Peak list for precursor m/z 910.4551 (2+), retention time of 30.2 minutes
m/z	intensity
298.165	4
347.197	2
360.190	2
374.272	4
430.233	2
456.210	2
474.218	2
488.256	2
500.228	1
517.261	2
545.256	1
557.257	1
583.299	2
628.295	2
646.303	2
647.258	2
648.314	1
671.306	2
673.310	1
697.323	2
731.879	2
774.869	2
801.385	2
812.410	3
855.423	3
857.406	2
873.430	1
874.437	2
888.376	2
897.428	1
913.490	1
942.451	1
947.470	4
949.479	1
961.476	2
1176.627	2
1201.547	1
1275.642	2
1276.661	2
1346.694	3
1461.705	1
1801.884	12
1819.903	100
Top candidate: SLASDATNISENQDVKK
Conf.: probable, 90%
Theoretical neutral mass: 1818.8959 Da
Intensity explained: 70%
Cleavages seen: 7 of 16
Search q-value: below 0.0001
From protein: DUF3347 domain-containing protein (Fjoh_3064, A5FFD9)
Organism: Flavobacterium johnsoniae
Peaks accounted for:
1819.903 → precursor+
947.470 → y8+
374.272 → y3+
855.423 → b9-H2O+
1346.694 → y12+
474.218 → b5+
774.869 → y14++
646.303 → b7+
517.261 → a6+
628.295 → b7-H2O+
456.210 → b5-H2O+
801.385 → y15-H2O++
1275.642 → y11+
942.451 → b10-H2O+
873.430 → b9+
1461.705 → y13+
545.256 → b6+

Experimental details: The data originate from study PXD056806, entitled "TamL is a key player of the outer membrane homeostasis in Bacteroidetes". Source organism: Flavobacterium johnsoniae. Recorded for this sample: medium: CYE medium. The digestion used trypsin. Data were collected on timsTOF Pro.